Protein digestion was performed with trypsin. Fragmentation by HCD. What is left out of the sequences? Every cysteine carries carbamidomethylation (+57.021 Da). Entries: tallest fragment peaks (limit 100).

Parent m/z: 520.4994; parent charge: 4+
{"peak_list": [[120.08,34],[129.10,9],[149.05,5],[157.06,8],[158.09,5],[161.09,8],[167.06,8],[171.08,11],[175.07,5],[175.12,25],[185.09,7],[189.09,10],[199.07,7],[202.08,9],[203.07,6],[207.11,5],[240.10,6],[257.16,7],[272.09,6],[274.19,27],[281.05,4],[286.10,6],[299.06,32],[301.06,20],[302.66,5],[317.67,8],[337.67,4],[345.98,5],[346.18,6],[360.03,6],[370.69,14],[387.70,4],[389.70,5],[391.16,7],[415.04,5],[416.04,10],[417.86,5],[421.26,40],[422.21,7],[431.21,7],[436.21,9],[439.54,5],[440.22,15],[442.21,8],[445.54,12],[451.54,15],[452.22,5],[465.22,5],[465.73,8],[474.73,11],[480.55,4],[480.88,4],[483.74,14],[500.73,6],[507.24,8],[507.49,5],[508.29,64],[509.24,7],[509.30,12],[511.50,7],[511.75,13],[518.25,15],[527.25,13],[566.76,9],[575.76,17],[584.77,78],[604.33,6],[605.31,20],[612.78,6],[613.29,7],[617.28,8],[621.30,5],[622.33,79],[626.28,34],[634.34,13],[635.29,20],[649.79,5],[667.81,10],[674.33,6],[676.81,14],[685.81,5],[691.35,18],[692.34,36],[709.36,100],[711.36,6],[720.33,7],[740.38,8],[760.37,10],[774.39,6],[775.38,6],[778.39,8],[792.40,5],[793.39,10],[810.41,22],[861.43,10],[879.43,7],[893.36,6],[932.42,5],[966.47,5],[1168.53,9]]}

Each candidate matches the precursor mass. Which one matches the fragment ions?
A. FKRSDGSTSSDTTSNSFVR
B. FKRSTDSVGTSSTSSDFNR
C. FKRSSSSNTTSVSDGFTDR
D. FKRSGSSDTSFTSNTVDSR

A (FKRSDGSTSSDTTSNSFVR).

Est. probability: 99%
Assigned peaks: y1 +R = 175.12, y2 +V = 274.19, y3 +F = 421.26, y4 +S = 508.29, y5 +N = 622.33, y6 +S = 709.36, y7 +T = 810.41, b5 = 634.34, b5²⁺ = 317.67, b6 +G = 691.35, b6²⁺ = 346.18, b7 +S = 778.39, b7²⁺ = 389.70, b8 +T = 879.43, b8²⁺ = 440.22, b9 +S = 966.47, b9²⁺ = 483.74, b10²⁺ +S = 527.25, b11 +D = 1168.53, b11²⁺ = 584.77, b12²⁺ +T = 635.29, b13²⁺ +T = 685.81, y1-NH3 = 158.09, y2-NH3 = 257.16, y5-NH3 = 605.31, y5-H2O²⁺ = 302.66, y6-NH3 = 692.34, y7-H2O = 792.40, y7-NH3 = 793.39, b6-NH3 = 674.33, b6-NH3²⁺ = 337.67, b7-H2O = 760.37, b8-H2O = 861.43, b8-H2O²⁺ = 431.21, b9-H2O²⁺ = 474.73, b10-H2O²⁺ = 518.25, b11-H2O²⁺ = 575.76, b12-H2O²⁺ = 626.28, b13-H2O²⁺ = 676.81, b14-H2O²⁺ = 720.33, int. SS-H2O = 157.06, int. ST-CO = 161.09, int. ST-H2O = 171.08, int. SS = 175.07, int. ST = 189.09, int. SN = 202.08, int. SD = 203.07, F immonium = 120.08